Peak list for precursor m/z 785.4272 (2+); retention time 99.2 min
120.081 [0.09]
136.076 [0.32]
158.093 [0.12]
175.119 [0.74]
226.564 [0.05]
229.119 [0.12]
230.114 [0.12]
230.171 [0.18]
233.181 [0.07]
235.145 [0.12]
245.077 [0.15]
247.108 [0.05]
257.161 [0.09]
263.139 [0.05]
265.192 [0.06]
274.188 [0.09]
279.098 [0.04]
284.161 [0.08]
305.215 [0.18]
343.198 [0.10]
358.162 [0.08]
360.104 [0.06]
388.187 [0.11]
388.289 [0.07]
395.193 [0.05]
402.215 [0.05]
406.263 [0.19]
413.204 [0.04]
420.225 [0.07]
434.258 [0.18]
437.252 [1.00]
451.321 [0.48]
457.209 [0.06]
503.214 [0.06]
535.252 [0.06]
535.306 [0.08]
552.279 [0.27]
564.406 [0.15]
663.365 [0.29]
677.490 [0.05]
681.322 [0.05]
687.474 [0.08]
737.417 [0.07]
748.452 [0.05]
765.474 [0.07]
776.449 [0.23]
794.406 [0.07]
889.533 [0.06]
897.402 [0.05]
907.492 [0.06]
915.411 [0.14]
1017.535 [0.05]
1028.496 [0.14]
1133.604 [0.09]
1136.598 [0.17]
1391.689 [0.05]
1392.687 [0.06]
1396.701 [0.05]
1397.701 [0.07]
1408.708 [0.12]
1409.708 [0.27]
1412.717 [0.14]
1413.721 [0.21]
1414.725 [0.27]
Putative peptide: (+304.21)-ETQLLEDYVR, 0.99
Calculated mass: 1568.8371 Da | Precursor mass error: +1.8 ppm | Matched intensity: 59% | Bonds covered: 9 of 9 | From protein: Endoplasmic reticulum mannosyl-oligosaccharide 1,2-alpha-mannosidase (Man1b1, B2GUY0) | Location: 438-447 | Measured neutral mass: 1568.840 Da | Order not fixed by the main ion series: none
What each peak is:
120.081 [0.09] [unknown]
136.076 [0.32] [Imm-Y]
158.093 [0.12] [y(1)-NH3]
175.119 [0.74] [y(1)]
226.564 [0.05] [unknown]
229.119 [0.12] [unknown]
230.114 [0.12] [int. TQ]
230.171 [0.18] [unknown]
233.181 [0.07] [unknown]
235.145 [0.12] [int. YV-CO]
245.077 [0.15] [int. ED]
247.108 [0.05] [unknown]
257.161 [0.09] [y(2)-NH3]
263.139 [0.05] [int. YV]
265.192 [0.06] [unknown]
274.188 [0.09] [y(2)]
279.098 [0.04] [int. DY]
284.161 [0.08] [unknown]
305.215 [0.18] [tag ion]
343.198 [0.10] [int. TQL]
358.162 [0.08] [int. LED]
360.104 [0.06] [unknown]
388.187 [0.11] [unknown]
388.289 [0.07] [unknown]
395.193 [0.05] [unknown]
402.215 [0.05] [unknown]
406.263 [0.19] [a(1)]
413.204 [0.04] [unknown]
420.225 [0.07] [y(3)-NH3]
434.258 [0.18] [b(1)]
437.252 [1.00] [y(3)]
451.321 [0.48] [unknown]
457.209 [0.06] [unknown]
503.214 [0.06] [unknown]
535.252 [0.06] [y(4)-NH3]
535.306 [0.08] [b(2)]
552.279 [0.27] [y(4)]
564.406 [0.15] [unknown]
663.365 [0.29] [b(3)]
677.490 [0.05] [unknown]
681.322 [0.05] [y(5)]
687.474 [0.08] [unknown]
737.417 [0.07] [unknown]
748.452 [0.05] [a(4)]
765.474 [0.07] [unknown]
776.449 [0.23] [b(4)]
794.406 [0.07] [y(6)]
889.533 [0.06] [b(5)]
897.402 [0.05] [unknown]
907.492 [0.06] [y(7)]
915.411 [0.14] [unknown]
1017.535 [0.05] [y(8)-H2O]
1028.496 [0.14] [unknown]
1133.604 [0.09] [b(7)]
1136.598 [0.17] [y(9)]
1391.689 [0.05] [unknown]
1392.687 [0.06] [unknown]
1396.701 [0.05] [unknown]
1397.701 [0.07] [unknown]
1408.708 [0.12] [unknown]
1409.708 [0.27] [unknown]
1412.717 [0.14] [unknown]
1413.721 [0.21] [unknown]
1414.725 [0.27] [unknown]

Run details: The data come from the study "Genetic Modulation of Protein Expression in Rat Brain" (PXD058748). The sample analysed here came from Rattus norvegicus. The sample was digested using trypsin. Measured on Orbitrap Fusion (HCD).